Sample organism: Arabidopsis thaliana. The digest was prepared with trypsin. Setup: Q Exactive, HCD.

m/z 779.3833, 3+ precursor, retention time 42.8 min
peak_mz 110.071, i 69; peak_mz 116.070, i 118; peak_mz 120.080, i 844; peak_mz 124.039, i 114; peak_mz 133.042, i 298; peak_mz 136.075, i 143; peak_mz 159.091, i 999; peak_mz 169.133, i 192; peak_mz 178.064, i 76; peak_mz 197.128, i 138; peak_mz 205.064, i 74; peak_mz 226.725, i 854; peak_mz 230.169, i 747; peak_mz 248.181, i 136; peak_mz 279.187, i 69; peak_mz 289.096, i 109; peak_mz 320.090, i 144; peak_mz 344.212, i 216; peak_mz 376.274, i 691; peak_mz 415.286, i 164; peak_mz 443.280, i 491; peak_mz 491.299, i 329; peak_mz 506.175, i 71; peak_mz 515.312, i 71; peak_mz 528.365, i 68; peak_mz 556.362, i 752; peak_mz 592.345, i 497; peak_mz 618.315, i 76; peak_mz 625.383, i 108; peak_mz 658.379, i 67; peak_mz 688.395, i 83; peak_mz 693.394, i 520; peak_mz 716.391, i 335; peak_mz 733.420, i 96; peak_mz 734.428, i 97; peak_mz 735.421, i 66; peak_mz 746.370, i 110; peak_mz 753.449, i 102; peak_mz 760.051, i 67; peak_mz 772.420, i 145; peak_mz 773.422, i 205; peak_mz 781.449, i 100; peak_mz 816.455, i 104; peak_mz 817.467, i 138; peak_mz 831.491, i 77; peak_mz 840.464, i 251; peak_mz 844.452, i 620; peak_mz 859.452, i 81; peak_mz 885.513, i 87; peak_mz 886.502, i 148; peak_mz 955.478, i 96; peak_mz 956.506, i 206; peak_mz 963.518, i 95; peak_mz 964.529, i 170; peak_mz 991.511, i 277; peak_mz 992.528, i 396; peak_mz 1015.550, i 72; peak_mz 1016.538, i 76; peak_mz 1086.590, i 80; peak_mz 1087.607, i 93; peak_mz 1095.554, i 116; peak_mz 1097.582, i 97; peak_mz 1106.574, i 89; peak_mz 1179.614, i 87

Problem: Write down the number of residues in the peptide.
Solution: The peptide is 15 residues long.

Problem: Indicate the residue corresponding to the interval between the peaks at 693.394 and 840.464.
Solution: The match is phenylalanine (F): gap 147.070, residue mass 147.068.

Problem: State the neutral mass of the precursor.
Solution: Multiplying (m/z − 1.00728) by 3 gives a neutral mass of 2335.128 Da.

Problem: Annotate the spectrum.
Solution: 376.274 y1 | 491.299 y2 | 592.345 y3 | 693.394 y4 | 840.464 y5 | 955.478 y6 | 344.212 b1 | 443.280 b2 | 556.362 b3 | 716.391 b4 | 844.452 b5 | 991.511 b6 | 1095.554 y8-CH4SO | 415.286 a2 | 528.365 a3 | 688.395 a4 | 816.455 a5 | 963.518 a6 | 205.064 int GM(ox) | 289.096 int C(cam)Q | 320.090 int GM(ox)D | 120.080 immonium F | 133.042 immonium C(cam) | 159.091 immonium W | 230.169 cleaved tag

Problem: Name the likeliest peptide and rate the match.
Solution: (tmt)-NVLC(cam)QFWGM(ox)DFTTDK(tmt)
Match confidence: confident
Runners-up: none in contention

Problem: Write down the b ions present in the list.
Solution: b1, b2, b3, b4, b5 and b6.

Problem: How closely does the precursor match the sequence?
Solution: The theoretical m/z is 779.3867, which gives an error of -4.4 ppm.

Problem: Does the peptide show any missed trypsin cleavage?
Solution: No site was missed.